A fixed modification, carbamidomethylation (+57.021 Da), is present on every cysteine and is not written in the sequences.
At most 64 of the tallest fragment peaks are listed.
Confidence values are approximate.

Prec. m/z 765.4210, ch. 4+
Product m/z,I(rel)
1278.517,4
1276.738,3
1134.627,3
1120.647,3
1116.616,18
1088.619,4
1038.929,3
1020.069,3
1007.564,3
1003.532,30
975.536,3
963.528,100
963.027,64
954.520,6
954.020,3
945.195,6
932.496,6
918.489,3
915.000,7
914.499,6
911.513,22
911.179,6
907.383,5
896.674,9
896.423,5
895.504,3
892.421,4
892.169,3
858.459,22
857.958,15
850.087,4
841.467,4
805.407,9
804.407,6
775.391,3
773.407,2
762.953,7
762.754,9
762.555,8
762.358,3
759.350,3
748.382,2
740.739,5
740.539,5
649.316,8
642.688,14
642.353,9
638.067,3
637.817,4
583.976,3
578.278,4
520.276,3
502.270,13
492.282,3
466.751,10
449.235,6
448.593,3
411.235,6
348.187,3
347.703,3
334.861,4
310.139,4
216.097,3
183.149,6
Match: EPTPIQRQAIPIGLQNRDIIGVAETGSGK (very likely, 90%)
Molecular formula: C132H224N40O43
Calculated monoisotopic mass: 3057.6571 Da
Mass error: -0.7 ppm
Backbone bonds with an ion: 11 of 28
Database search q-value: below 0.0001
Annotated peaks:
  310.139 b(3)-H2O
  348.187 y(4)
  449.235 y(5)
  466.751 b(8)-H2O^2
  502.270 b(9)-H2O^2
  520.276 b(5)-H2O
  578.278 y(6)
  642.353 y(19)^3
  642.688 y(19)^3 iso1
  649.316 y(7)
  748.382 y(8)
  805.407 y(9)
  857.958 y(17)^2
  858.459 y(17)^2 iso1
  911.179 y(26)^3
  914.499 y(18)^2
  915.000 y(18)^2 iso1
  918.489 y(10)
  932.496 b(8)-H2O
  954.020 y(19)-H2O^2
  954.520 y(19)-NH3^2
  963.027 y(19)^2
  963.528 y(19)^2 iso1
  1003.532 b(9)-H2O
  1116.616 b(10)-H2O
  1134.627 b(10)

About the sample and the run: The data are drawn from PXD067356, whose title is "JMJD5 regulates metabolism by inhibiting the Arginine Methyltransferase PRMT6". The study covers Homo sapiens and Mus musculus. Sample conditions: genotype: JMJD5 catalytically dead mutant. Protease: trypsin. Measured on Orbitrap Fusion Lumos (HCD).